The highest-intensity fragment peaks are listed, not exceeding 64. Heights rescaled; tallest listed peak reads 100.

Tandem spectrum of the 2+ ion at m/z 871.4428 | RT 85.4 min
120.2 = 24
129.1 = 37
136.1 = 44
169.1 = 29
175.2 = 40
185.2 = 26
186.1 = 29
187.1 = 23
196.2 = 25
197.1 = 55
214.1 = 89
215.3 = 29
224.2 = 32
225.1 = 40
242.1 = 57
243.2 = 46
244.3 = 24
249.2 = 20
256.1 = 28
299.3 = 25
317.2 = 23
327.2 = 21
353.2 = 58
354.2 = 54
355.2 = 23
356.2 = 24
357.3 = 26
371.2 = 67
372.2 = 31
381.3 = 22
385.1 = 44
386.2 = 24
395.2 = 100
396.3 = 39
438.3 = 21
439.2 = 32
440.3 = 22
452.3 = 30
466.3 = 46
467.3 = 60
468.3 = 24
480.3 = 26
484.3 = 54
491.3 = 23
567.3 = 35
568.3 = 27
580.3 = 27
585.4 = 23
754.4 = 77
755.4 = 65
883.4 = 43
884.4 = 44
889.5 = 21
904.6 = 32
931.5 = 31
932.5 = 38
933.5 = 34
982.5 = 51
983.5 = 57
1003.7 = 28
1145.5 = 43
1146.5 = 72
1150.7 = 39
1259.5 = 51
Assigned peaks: 120.2 (immonium F), 136.1 (immonium Y), 175.2 (y1+), 214.1 (a2+), 224.2 (b2-H2O+), 225.1 (b2-NH3+), 242.1 (b2+), 353.2 (b3-H2O+), 371.2 (b3+), 395.2 (y3+), 466.3 (b4-H2O+), 467.3 (b4-NH3+), 468.3 (b4-NH3+ M+1), 484.3 (b4+), 580.3 (b5-NH3+), 754.4 (y6+), 883.4 (y7+), 982.5 (y8+), 1145.5 (y9+)
Leading candidate: QIEILYVEPFDGYR
ID confidence: 0.99
Not ruled out: none
PTMs: none | Theoretical neutral mass: 1740.8723 Da | Cleavages seen: 9 of 13 | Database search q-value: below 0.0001 | Observed mass: 1740.871 Da | Order taken from the database: Q1-I2, P9-D11, G12-Y13

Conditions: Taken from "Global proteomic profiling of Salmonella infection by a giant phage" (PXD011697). Sample conditions: organism: Salmonella enterica serovar Typhimurium; material: cells; medium: M9CA medium with glucose. Digestion enzyme: trypsin. Analysis was carried out on Orbitrap Fusion Lumos. Low-resolution MS/MS; allow 0.5 m/z on fragment masses.